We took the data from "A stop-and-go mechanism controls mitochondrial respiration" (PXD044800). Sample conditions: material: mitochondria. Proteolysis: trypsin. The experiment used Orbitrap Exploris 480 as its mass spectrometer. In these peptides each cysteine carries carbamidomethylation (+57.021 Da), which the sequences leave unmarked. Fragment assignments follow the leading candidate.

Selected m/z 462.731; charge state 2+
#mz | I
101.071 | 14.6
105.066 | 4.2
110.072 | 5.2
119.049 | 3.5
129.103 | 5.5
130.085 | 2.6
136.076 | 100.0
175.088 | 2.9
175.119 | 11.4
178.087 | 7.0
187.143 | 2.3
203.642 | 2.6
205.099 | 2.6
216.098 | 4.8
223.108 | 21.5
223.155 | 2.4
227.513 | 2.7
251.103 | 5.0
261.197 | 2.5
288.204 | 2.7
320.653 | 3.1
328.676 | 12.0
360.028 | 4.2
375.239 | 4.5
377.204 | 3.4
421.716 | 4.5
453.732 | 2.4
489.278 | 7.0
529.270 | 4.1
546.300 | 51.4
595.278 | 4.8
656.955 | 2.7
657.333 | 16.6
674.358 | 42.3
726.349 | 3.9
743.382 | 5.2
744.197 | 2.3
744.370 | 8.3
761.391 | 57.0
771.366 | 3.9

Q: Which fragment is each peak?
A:
m/z 101.071: immonium Q
m/z 136.076: immonium Y
m/z 175.119: y1
m/z 216.098: int. SQ
m/z 223.108: a2
m/z 251.103: b2
m/z 288.204: y2
m/z 328.676: y6-H2O++
m/z 375.239: y3
m/z 489.278: y4
m/z 529.270: y5-NH3
m/z 546.300: y5
m/z 657.333: y6-NH3
m/z 674.358: y6
m/z 743.382: y7-H2O
m/z 744.370: y7-NH3
m/z 761.391: y7

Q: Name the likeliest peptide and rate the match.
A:
* YSQGNSLR (0.99)

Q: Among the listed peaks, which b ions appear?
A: b2.

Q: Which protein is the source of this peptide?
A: Mitochondrial ATPase complex subunit ATP10 (ATP10, P18496), residues 56 to 63.

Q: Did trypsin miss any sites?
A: Missed sites: 0.

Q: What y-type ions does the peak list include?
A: y1, y2, y3, y4, y5, y6 and y7.